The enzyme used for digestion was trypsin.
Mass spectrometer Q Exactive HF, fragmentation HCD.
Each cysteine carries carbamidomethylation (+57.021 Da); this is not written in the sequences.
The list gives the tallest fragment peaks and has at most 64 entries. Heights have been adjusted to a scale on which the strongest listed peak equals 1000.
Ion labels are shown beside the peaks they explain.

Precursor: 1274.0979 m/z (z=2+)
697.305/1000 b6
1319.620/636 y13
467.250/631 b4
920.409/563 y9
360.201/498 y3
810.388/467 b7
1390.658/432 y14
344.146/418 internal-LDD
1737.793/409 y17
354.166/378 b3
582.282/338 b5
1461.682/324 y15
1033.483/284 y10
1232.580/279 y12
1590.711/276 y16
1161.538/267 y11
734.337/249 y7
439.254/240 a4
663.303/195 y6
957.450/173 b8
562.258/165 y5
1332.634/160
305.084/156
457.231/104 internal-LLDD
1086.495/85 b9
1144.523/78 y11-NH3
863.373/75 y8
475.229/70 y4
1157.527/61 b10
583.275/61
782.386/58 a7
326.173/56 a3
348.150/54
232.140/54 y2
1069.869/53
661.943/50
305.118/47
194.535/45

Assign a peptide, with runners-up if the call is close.
(pyro)-QELLDDIFEAASAQLGEATSDQGR (99%)

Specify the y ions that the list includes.
y2, y3, y4, y5, y6, y7, y8, y9, y10, y11, y12, y13, y14, y15, y16 and y17.

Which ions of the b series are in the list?
b3, b4, b5, b6, b7, b8, b9 and b10.

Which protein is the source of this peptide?
Vacuolar ATP synthase subunit E (SMACR_05215, A0A8S8ZQT9), residues 92 to 115.

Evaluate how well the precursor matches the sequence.
Theoretical m/z = 1274.0959, thus error = +1.6 ppm.